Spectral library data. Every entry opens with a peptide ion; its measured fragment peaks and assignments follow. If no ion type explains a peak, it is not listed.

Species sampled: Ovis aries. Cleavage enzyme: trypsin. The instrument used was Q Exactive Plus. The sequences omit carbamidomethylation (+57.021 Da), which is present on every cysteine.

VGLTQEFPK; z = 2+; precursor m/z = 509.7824
72.08 10000 imm(V)
74.06 356 imm(T)
84.04 367 imm(E-H2O)
84.08 895 imm(K-NH3)
86.10 7456 imm(L/I)
101.07 313 imm(Q)
101.11 134 imm(K)
102.06 189 imm(E)
120.08 789 imm(F)
129.10 1526 a2
130.09 411 y1-NH3
143.12 649 internal GL-CO
147.11 1042 y1
157.10 1270 b2
171.11 279 internal GL
187.14 326 internal LT-CO
197.13 181 internal LT-H2O
212.10 194 internal TQ-H2O
215.14 369 internal LT
226.15 718 y2-H2O
230.11 999 internal TQ
244.17 3638 y2
245.13 138 internal FP
254.15 234 internal GLT-H2O
258.11 419 internal QE
270.18 224 b3
272.16 255 internal GLT
359.16 1198 internal TQE
391.23 1362 y3
405.18 355 internal QEF
451.24 205 y8-H2O^2
472.24 167 internal LTQE
502.27 296 y4-H2O
506.22 264 internal TQEF
520.28 571 y4
630.32 241 y5-H2O
631.31 542 y5-NH3
648.33 626 y5
749.38 1351 y6
862.47 232 y7
919.49 1024 y8
P(correct): 0.99